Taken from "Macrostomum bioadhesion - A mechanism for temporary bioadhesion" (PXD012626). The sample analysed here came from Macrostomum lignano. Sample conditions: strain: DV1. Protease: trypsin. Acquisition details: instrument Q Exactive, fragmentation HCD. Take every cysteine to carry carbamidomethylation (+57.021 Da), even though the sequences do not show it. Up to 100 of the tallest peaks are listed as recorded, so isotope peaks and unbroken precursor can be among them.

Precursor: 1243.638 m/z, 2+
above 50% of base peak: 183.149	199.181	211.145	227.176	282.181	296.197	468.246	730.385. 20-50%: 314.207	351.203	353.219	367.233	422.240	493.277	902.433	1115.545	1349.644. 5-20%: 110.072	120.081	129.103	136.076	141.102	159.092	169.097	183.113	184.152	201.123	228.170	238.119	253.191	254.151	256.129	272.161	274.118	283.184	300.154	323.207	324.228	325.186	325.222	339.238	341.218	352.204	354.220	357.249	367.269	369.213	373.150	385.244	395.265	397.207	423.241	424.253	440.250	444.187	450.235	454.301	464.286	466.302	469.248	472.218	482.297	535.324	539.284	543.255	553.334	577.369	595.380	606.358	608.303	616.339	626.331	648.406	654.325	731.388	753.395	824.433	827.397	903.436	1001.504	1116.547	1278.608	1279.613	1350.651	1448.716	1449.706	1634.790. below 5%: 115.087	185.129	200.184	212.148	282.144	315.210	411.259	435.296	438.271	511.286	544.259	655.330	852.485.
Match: LLSAPIAADWVAYNVGDNRGEVVG
Confidence in the match: confident, 99%
Alternatives: -
Mods: none
Monoisotopic mass: 2485.2601 Da
Explained intensity: 63%
Bond coverage: 14 of 23
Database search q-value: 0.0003
Precursor neutral mass: 2485.261 Da
Fragment matches: y6 = 616.339; y7 +N = 730.385; y9 +GD = 902.433; y10 +V = 1001.504; y11 +N = 1115.545; y12 +Y = 1278.608; y13 +A = 1349.644; y14 +V = 1448.716; y15 +W = 1634.790; b2 +LL = 227.176; b3 +S = 314.207; b4 +A = 385.244; b5 +P = 482.297; b6 +I = 595.380; b9 +AAD = 852.485; y8-H2O = 827.397; b3-H2O = 296.197; b4-H2O = 367.233; b5-H2O = 464.286; b6-H2O = 577.369; b7-H2O = 648.406; a2 = 199.181; a4 = 357.249; a5 = 454.301; int(SAP-H2O) = 238.119; int(LSA-H2O) = 254.151; int(SAP) = 256.129; int(LSA) = 272.161; int(API) = 282.181; int(APIA) = 353.219; int(LSAP) = 369.213; int(ADW) = 373.150; int(AADW) = 444.187; int(PIAAD) = 468.246; int(ADWV) = 472.218; int(PIAADW) = 654.325; imm. Y = 136.076; imm. W = 159.092; a2 13C = 200.184; int(API) 13C = 283.184; b3 13C = 315.210; int(APIA) 13C = 354.220; int(PIAAD) 13C = 469.248; int(PIAADW) 13C = 655.330; y7 13C = 731.388; y9 13C = 903.436; y11 13C = 1116.547; y12 13C = 1279.613; y13 13C = 1350.651